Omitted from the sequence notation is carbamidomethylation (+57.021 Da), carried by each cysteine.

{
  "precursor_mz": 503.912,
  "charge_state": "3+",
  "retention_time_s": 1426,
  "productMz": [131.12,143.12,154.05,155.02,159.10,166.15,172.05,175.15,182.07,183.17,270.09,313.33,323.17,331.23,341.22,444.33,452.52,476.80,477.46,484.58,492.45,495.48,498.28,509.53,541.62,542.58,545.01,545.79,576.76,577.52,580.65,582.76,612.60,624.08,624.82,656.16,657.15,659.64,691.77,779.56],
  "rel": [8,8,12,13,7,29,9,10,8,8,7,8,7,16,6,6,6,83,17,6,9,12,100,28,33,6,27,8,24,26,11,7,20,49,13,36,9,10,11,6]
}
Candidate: QASAANQFVM[Oxidation]DRR
Estimated probability: 99%
Mods: oxidation on M10; Molecular formula: C61H100N22O21S; Monoisotopic mass: 1508.7154 Da; Explained intensity: 47%; Protein match: Alcohol dehydrogenase (adhA, Q49134); Species: Methylorubrum extorquens; Observed mass: 1508.714 Da; Residues the ladder does not order: Q7-D11
Assignments: 166.15 y2++, 172.05 a2+, 175.15 y1+, 182.07 b2-H2O+, 183.17 b2-NH3+, 270.09 b3-NH3+, 313.33 y2-H2O+, 323.17 y7+++, 331.23 y2+, 341.22 b4-NH3+, 484.58 y7++, 498.28 prec-H2O+++, 541.62 y8++, 576.76 y9++, 612.60 y10++, 656.16 y11++, 691.77 y12++

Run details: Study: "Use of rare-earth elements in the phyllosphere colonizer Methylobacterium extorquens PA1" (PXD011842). Taxonomy: Methylorubrum extorquens PA1. Conditions of this sample: strain: PA1; material: bacterial cells. The proteins were cleaved with trypsin. Acquisition details: instrument Orbitrap Fusion, fragmentation HCD. Fragment masses are of low resolution, good to about 0.5 m/z.